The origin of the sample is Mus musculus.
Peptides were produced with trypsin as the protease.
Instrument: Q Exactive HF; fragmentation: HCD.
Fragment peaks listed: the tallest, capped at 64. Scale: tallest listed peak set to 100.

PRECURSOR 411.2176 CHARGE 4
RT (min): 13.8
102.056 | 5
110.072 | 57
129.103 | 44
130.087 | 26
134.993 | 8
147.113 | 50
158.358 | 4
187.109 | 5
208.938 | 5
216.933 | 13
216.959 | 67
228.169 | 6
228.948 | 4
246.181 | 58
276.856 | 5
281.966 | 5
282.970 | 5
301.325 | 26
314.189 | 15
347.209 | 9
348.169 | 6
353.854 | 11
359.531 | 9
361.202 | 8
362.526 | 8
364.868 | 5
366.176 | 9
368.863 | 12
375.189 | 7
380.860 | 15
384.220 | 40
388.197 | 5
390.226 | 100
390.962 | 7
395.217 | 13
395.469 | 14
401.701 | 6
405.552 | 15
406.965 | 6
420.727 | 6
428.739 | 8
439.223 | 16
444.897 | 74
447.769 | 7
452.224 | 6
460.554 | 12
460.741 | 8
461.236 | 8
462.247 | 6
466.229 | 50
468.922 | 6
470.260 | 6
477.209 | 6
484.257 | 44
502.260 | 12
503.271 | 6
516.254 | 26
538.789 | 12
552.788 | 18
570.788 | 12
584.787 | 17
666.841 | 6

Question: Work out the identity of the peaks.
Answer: 102.056 -> imm. E, 110.072 -> imm. H, 129.103 -> y1-H2O, 130.087 -> y1-NH3, 147.113 -> y1, 228.169 -> y2-H2O, 246.181 -> y2, 361.202 -> y3, 366.176 -> int(HLD), 395.217 -> p-CH4SO(4+), 395.469 -> p-CH4SO(4+)+i, 401.701 -> b6(2+), 406.965 -> p-NH3(4+), 420.727 -> y7(2+), 452.224 -> b7(2+), 466.229 -> b11(3+), 516.254 -> b8(2+), 584.787 -> b9(2+)

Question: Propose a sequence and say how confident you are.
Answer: RVRENM[+15.9949]TQHLDVK - 99%

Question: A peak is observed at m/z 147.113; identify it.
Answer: The ion at m/z 147.113 is y1, corresponding to the last residue (K), charge 1+.

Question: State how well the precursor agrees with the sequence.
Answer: m/z calculated: 411.2177. Resulting error: -0.2 ppm.